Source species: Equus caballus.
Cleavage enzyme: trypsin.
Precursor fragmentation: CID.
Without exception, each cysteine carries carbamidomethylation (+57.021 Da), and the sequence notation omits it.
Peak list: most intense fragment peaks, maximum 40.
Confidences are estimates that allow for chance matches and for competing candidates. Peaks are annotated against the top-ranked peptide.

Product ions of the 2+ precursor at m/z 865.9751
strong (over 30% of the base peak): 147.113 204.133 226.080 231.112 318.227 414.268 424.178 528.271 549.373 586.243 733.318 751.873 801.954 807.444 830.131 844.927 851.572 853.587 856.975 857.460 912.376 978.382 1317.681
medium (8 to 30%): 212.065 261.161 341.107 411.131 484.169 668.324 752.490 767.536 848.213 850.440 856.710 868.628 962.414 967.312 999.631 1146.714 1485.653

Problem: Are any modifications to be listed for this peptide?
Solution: No modification to report.

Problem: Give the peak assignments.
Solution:
y1 147.113
y2 204.133
y4 414.268
y7 752.490
y8 851.572
b5 586.243
b6 733.318
b11 1317.681
b2-H2O 226.080
b3-H2O 341.107
b8-NH3 962.414
prec-H2O 2+ 856.975
prec-NH3 2+ 857.460

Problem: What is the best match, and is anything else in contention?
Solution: ENDNLFFVKPIPLGK
Probability: 0.99

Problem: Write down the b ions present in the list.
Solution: b5, b6 and b11.